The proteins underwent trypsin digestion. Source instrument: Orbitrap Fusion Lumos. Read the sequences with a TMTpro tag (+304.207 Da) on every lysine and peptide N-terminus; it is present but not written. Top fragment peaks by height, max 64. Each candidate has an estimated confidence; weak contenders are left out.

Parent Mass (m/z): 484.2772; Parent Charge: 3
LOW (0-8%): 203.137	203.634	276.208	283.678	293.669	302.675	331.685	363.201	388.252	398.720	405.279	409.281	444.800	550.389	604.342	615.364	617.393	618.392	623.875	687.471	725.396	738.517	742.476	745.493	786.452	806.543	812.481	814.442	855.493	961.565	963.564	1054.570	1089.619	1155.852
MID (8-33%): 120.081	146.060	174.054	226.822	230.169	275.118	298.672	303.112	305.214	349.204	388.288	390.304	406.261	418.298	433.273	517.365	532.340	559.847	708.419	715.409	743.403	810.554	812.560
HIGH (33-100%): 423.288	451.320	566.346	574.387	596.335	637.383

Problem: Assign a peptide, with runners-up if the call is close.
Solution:
1. TW(kyn)FAADK | 90%

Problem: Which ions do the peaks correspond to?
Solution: 451.320 (y1); 566.346 (y2); 283.678 (y2²⁺); 637.383 (y3); 708.419 (y4); 855.493 (y5); 406.261 (b1); 596.335 (b2); 743.403 (b3); 814.442 (b4); 725.396 (b3-H2O); 715.409 (a3); 120.081 (Imm-F); 305.214 (intact tag)

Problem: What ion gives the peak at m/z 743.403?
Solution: You are looking at b3 at m/z 743.403, which corresponds to the first 3 residues (TWF), charge 1+.

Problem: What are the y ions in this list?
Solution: y1, y2, y3, y4 and y5.

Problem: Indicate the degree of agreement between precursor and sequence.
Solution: With a calculated m/z of 484.2777, the error comes to -1.1 ppm.

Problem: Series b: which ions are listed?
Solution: b1, b2, b3 and b4.